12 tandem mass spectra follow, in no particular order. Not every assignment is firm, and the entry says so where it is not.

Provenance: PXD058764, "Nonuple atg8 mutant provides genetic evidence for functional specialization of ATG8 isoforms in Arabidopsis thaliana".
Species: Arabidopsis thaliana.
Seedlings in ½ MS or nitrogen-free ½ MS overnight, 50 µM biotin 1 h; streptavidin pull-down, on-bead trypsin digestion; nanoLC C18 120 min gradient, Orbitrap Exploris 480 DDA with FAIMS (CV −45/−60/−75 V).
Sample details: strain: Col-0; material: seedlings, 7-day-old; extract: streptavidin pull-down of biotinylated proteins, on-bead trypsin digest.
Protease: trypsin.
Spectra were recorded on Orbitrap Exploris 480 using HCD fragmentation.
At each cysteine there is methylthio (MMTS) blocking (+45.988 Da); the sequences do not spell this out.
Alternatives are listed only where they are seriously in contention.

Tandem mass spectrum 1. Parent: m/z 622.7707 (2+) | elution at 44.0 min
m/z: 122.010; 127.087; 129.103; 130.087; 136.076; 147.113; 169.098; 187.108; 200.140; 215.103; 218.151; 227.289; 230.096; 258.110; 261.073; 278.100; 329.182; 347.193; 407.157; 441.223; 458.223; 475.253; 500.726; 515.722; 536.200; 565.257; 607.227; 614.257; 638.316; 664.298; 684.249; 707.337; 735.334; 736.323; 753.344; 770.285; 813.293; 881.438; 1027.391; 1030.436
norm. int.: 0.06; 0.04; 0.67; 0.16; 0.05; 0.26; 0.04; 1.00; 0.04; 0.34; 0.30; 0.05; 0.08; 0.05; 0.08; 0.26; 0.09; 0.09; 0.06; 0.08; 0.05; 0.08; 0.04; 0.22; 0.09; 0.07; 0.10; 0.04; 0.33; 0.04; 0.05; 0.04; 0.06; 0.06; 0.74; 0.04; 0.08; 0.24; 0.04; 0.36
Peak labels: 147.11 -> y1 +K, 218.15 -> y2 +A, 347.19 -> y3 +E, 475.25 -> y4 +Q, 638.32 -> y5 +Y, 753.34 -> y6 +N[Deamidated], 881.44 -> y7 +K, 441.22 -> y7++, 1030.44 -> y8 +C, 515.72 -> y8++, 565.26 -> y9++ +V, 215.10 -> b2 +DV, 607.23 -> b5 +CKN[Deamidated], 770.29 -> b6 +Y, 1027.39 -> b8 +QE, 129.10 -> y1-H2O, 130.09 -> y1-NH3, 200.14 -> y2-H2O, 329.18 -> y3-H2O, 458.22 -> y4-NH3, 735.33 -> y6-H2O, 736.32 -> y6-NH3, 187.11 -> a2, 614.26 -> p-NH3++, 258.11 -> int QE, 278.10 -> int CK, 407.16 -> int N[Deamidated]YQ, 536.20 -> int N[Deamidated]YQE, 136.08 -> imm Y
Ranked matches:
#1 DVCKN[Deamidated]YQEAK | high
Theoretical neutral mass: 1243.5213 Da; Protein match: Albumin (ALB, P02769)

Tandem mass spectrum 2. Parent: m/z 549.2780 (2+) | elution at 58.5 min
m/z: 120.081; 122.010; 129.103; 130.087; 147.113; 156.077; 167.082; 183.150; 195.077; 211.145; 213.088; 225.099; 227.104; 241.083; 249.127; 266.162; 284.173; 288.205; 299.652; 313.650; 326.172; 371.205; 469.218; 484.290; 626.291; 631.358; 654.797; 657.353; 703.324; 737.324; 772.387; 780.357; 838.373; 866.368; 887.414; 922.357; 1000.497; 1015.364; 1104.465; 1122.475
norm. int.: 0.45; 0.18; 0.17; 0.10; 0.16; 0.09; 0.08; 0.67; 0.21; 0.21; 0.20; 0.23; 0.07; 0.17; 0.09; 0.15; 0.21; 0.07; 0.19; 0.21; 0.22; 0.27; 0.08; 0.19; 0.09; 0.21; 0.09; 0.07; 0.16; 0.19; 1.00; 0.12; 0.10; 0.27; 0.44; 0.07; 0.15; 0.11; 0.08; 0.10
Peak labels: 288.21 -> y2 +LR, 772.39 -> y6, 887.41 -> y7 +D, 1000.50 -> y8 +I, 211.15 -> b2 +PI, 326.17 -> b3 +D, 183.15 -> a2
Ranked matches:
#1 PIDPEEELR | high
Theoretical neutral mass: 1096.5401 Da

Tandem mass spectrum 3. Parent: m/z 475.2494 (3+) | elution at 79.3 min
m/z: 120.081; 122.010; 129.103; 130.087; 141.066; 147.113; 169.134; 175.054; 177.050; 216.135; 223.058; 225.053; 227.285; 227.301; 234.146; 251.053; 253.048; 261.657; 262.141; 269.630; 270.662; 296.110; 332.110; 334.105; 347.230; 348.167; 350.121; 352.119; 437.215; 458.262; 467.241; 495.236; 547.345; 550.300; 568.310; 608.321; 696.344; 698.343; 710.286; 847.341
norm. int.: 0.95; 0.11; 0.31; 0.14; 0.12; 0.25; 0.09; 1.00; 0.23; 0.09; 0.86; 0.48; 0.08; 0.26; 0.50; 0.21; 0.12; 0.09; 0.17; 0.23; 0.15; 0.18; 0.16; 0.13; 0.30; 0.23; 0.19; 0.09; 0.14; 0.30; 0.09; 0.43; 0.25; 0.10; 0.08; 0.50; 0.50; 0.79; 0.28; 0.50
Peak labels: 147.11 -> y1 +K, 262.14 -> y2 +D, 458.26 -> y4 +PV, 348.17 -> b3 +[Glu->pyro-Glu]-EVH, 495.24 -> b4 +F, 608.32 -> b5 +L, 129.10 -> y1-H2O, 130.09 -> y1-NH3, 467.24 -> a4, 120.08 -> imm F
Ranked matches:
#1 [Glu->pyro-Glu]-EVHFLPFNPVDK | medium

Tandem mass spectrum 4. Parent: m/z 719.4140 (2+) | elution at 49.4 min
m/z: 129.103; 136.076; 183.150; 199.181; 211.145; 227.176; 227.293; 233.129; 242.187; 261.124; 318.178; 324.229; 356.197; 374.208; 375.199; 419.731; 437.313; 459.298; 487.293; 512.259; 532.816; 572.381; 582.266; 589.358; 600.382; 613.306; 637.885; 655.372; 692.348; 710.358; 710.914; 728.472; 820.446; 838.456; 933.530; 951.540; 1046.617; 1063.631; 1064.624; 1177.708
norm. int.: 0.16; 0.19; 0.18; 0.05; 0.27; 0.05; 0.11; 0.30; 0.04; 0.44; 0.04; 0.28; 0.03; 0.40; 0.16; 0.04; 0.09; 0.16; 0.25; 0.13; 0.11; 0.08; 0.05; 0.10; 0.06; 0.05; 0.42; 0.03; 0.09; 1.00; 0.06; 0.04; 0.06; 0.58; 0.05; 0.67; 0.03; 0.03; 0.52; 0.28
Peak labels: 318.18 -> y4, 375.20 -> y5 +G, 512.26 -> y6 +H, 613.31 -> y7 +T, 710.36 -> y8 +P, 838.46 -> y9 +K, 419.73 -> y9++, 951.54 -> y10 +I, 1064.62 -> y11 +I, 532.82 -> y11++, 1177.71 -> y12 +I, 589.36 -> y12++, 637.89 -> y13++ +P, 261.12 -> b2 +YP, 374.21 -> b3 +I, 487.29 -> b4 +I, 600.38 -> b5 +I, 728.47 -> b6 +K, 1063.63 -> b9 +PTH, 129.10 -> y1-H2O, 692.35 -> y8-H2O, 820.45 -> y9-H2O, 933.53 -> y10-H2O, 356.20 -> b3-H2O, 233.13 -> a2, 459.30 -> a4, 572.38 -> a5, 183.15 -> int PI-CO, 199.18 -> int II-CO, 211.15 -> int PI, 227.18 -> int II, 242.19 -> int IK, 324.23 -> int PII, 437.31 -> int PIII, 136.08 -> imm Y
Ranked matches:
#1 YPIIIKPTHGGGGK | high
Theoretical neutral mass: 1436.8140 Da; Termini: one end was not made by the enzyme

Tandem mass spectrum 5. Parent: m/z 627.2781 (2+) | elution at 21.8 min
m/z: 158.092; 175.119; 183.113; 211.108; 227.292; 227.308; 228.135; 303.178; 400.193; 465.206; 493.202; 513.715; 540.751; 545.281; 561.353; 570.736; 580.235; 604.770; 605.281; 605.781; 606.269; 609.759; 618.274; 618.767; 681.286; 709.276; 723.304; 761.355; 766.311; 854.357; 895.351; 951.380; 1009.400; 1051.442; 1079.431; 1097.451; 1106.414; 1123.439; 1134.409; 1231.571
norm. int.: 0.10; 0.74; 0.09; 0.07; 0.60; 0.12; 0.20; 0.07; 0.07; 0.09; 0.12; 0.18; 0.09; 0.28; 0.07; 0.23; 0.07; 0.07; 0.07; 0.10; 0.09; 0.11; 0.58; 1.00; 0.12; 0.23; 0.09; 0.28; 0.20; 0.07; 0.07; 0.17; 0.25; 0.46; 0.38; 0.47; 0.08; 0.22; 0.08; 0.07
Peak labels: 175.12 -> y1 +R, 303.18 -> y2 +Q, 545.28 -> y5 +AGN, 761.36 -> y7 +SE, 513.72 -> y9++ +NE[Cation:Na], 570.74 -> y10++ +N, 228.14 -> b2 +LN, 493.20 -> b4 +NE[Cation:Na], 580.24 -> b5 +S, 709.28 -> b6 +E, 951.38 -> b9 +AGN, 1079.43 -> b10 +Q, 158.09 -> y1-NH3, 400.19 -> y3-NH3, 895.35 -> y8-NH3, 1009.40 -> y9-NH3, 1123.44 -> y10-NH3, 211.11 -> b2-NH3, 465.21 -> a4, 681.29 -> a6, 1051.44 -> a10, 618.27 -> p-H2O++, 618.77 -> p-NH3++
Ranked matches:
#1 LNNESEAGNQR, carrying a sodium ion in place of a proton (+21.982 Da) at an undetermined site | fairly high

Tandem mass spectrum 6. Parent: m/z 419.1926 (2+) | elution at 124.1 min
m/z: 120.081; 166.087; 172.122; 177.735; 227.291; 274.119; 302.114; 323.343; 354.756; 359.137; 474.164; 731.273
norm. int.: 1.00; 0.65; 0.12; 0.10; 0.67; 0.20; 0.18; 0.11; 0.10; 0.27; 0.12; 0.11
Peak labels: 166.09 -> y1 +F, 302.11 -> b2 +DW, 359.14 -> b3 +G, 274.12 -> a2, 120.08 -> imm F
Ranked matches:
#1 DWGVDVF | fairly high
Theoretical neutral mass: 836.3705 Da; Protein match: Bifunctional ligase/repressor BirA (birA, P06709); Termini: one end was not made by the enzyme

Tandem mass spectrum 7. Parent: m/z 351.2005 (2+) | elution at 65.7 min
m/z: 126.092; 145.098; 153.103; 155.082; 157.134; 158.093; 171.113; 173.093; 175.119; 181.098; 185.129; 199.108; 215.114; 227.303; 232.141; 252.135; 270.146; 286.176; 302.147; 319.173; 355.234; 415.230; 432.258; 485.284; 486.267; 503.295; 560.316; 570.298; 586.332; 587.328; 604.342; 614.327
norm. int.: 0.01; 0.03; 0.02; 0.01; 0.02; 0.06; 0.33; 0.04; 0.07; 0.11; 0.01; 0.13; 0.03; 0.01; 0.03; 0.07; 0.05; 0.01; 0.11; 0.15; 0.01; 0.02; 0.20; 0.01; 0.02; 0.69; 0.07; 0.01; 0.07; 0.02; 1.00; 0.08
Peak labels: 175.12 -> y1 +R, 232.14 -> y2 +G, 319.17 -> y3 +S, 432.26 -> y4 +I, 503.30 -> y5 +A, 604.34 -> y6 +T, 199.11 -> b2 +PT, 270.15 -> b3 +A, 158.09 -> y1-NH3, 215.11 -> y2-NH3, 302.15 -> y3-NH3, 415.23 -> y4-NH3, 485.28 -> y5-H2O, 486.27 -> y5-NH3, 586.33 -> y6-H2O, 181.10 -> b2-H2O, 252.14 -> b3-H2O, 171.11 -> a2, 145.10 -> int TA-CO, 155.08 -> int TA-H2O, 157.13 -> int AI-CO, 173.09 -> int TA, 185.13 -> int AI, 286.18 -> int TAI
Ranked matches:
#1 PTAISGR | high
Theoretical neutral mass: 700.3868 Da; Termini: one end was not made by the enzyme

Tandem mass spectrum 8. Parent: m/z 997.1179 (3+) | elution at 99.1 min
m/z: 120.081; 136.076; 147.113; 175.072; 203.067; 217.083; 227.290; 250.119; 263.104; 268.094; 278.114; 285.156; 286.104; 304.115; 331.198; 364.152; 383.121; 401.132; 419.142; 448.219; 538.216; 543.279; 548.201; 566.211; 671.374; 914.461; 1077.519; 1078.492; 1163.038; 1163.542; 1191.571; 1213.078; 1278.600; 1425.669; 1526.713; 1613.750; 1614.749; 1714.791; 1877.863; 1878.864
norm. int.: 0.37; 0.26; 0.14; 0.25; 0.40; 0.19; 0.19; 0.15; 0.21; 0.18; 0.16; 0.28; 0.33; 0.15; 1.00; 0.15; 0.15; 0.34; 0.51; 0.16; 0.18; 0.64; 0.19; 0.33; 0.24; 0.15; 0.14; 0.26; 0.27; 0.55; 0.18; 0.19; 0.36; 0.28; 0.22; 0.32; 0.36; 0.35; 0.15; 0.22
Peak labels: 147.11 -> y1 +K, 331.20 -> y3 +PS, 543.28 -> y5 +PD, 671.37 -> y6 +K, 914.46 -> y8 +NE, 1077.52 -> y9 +Y, 1191.57 -> y10 +N, 1278.60 -> y11 +S, 1425.67 -> y12 +F, 1526.71 -> y13 +T, 1613.75 -> y14 +S, 1714.79 -> y15 +T, 1877.86 -> y16 +Y, 1163.04 -> y20++, 203.07 -> b2 +DS, 304.12 -> b3 +T, 419.14 -> b4 +D, 566.21 -> b5 +F, 286.10 -> b3-H2O, 401.13 -> b4-H2O, 548.20 -> b5-H2O, 175.07 -> a2, 538.22 -> a5, 217.08 -> int TD, 250.12 -> int NY-CO, 263.10 -> int DF, 278.11 -> int NY, 285.16 -> int GLN, 364.15 -> int TDF, 448.22 -> int GLNY, 120.08 -> imm F, 136.08 -> imm Y, 1163.54 -> y20++ isotope, 1614.75 -> y14 isotope, 1878.86 -> y16 isotope
Ranked matches:
#1 DSTDFVGLNYYTSTFSNYNEKPDPSK | high
Theoretical neutral mass: 2988.3301 Da

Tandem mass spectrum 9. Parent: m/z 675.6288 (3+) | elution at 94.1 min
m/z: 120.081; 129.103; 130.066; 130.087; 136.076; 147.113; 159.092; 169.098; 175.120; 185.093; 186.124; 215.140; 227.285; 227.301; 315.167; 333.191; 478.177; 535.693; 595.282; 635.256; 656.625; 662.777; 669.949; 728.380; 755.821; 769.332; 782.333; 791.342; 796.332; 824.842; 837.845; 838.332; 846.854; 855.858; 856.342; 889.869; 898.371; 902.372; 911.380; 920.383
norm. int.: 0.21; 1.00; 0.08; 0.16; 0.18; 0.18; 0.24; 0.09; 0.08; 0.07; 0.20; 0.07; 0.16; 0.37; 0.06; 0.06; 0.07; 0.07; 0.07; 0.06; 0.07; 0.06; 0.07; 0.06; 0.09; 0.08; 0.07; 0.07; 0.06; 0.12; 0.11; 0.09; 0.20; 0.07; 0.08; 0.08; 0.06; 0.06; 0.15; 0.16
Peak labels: 147.11 -> y1 +K, 333.19 -> y2 +W, 728.38 -> y5 +FFT, 662.78 -> y10++, 755.82 -> y11++ +W, 791.34 -> y12++ +A, 855.86 -> y13++ +E, 920.38 -> y14++ +E, 656.63 -> y15+++ +K, 186.12 -> b2 +GK, 315.17 -> b3 +E, 478.18 -> b8++, 535.69 -> b9++ +D, 796.33 -> b13++, 846.85 -> b14++ +T, 129.10 -> y1-H2O, 130.09 -> y1-NH3, 782.33 -> y12-H2O++, 911.38 -> y14-H2O++, 169.10 -> b2-NH3, 837.85 -> b14-H2O++, 838.33 -> b14-NH3++, 669.95 -> p-NH3+++, 120.08 -> imm F, 159.09 -> imm W
Ranked matches:
#1 GKEEAWTDDQVFFTWK + a calcium ion in place of two protons (+37.947 Da) (site open) | fairly high

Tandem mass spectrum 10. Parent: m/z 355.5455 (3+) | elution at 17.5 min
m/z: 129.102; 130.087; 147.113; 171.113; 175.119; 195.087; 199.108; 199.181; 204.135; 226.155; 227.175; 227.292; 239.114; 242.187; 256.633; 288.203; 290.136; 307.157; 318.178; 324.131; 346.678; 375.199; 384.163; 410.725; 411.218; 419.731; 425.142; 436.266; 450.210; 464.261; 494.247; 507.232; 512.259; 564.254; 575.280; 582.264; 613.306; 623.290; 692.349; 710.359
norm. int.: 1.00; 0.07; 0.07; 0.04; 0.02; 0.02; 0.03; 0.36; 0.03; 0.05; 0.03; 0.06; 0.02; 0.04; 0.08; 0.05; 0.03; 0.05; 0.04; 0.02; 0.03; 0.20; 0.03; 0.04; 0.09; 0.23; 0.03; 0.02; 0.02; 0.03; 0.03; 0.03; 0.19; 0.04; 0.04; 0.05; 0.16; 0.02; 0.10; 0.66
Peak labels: 147.11 -> y1 +K, 204.14 -> y2 +G, 318.18 -> y4 +GG, 375.20 -> y5 +G, 512.26 -> y6 +H, 256.63 -> y6++, 613.31 -> y7 +T, 307.16 -> y7++, 710.36 -> y8 +P, 419.73 -> y9++ +K, 227.18 -> b2 +II, 129.10 -> y1-H2O, 130.09 -> y1-NH3, 692.35 -> y8-H2O, 346.68 -> y8-H2O++, 410.73 -> y9-H2O++, 411.22 -> y9-NH3++, 199.18 -> a2, 171.11 -> int PT-CO, 195.09 -> int HG, 199.11 -> int PT, 226.16 -> int KP, 239.11 -> int TH, 242.19 -> int IK, 450.21 -> int PTHGG, 464.26 -> int KPTH, 507.23 -> int PTHGGG
Ranked matches:
#1 IIKPTHGGGGK | high
Theoretical neutral mass: 1063.6138 Da; Termini: one end was not made by the enzyme

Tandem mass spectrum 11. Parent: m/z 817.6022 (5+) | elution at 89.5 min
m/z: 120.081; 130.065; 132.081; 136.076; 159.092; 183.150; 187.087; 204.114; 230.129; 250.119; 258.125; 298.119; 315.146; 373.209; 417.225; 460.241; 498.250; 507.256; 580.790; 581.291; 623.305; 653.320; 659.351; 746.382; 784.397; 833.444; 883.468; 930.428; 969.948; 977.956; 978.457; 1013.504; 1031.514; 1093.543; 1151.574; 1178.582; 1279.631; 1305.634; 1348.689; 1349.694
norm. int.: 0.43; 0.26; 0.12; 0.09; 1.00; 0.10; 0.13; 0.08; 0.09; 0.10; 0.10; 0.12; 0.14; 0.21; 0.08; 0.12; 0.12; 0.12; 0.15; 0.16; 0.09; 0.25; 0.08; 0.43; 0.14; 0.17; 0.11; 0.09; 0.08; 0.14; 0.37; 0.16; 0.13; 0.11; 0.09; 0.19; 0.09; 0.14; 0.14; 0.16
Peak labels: 204.11 -> y5+++, 784.40 -> y7 +SS, 883.47 -> y8 +V, 136.08 -> imm Y
Ranked matches:
#1 GNPIHLTDTQGNPIVDLTDEHGNPMYLTGVVSSTPQHK selected as M+1 | very low
#2 GN[Deamidated]PIHLTDTQGNPIVDLTDEHGNPMYLTGVVSSTPQHK | very low
#3 GNPIHLTDTQGN[Deamidated]PIVDLTDEHGNPMYLTGVVSSTPQHK | very low
#4 GNPIHLTDTQGNPIVDLTDEHGN[Deamidated]PMYLTGVVSSTPQHK | very low
The extra dalton could be deamidation or an isotope peak.

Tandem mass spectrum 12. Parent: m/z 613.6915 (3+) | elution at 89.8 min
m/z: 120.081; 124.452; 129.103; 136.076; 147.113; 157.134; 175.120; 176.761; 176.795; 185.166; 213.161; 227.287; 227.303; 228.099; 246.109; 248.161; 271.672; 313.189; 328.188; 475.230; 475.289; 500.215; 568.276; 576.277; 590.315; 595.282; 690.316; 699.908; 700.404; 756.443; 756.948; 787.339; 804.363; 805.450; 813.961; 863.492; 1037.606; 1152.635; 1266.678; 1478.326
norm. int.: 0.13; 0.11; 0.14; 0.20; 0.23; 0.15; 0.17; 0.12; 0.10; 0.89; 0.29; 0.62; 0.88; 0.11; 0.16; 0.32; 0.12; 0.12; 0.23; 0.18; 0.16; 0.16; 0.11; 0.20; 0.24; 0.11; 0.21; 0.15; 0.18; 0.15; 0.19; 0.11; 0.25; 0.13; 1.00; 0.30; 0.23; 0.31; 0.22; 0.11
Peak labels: 147.11 -> y1 +K, 248.16 -> y2 +T, 475.29 -> y4 +NL, 590.32 -> y5 +N[Deamidated], 699.91 -> y12++, 756.44 -> y13++ +L, 813.96 -> y14++ +D, 863.49 -> y15++ +V, 213.16 -> b2 +LV, 328.19 -> b3 +D, 129.10 -> y1-H2O, 805.45 -> y14-NH3++, 185.17 -> a2, 700.40 -> y12++ isotope, 756.95 -> y13++ isotope
Ranked matches:
#1 LVDLSLRPELLN[Deamidated]NLTK | fairly high
Theoretical neutral mass: 1838.0513 Da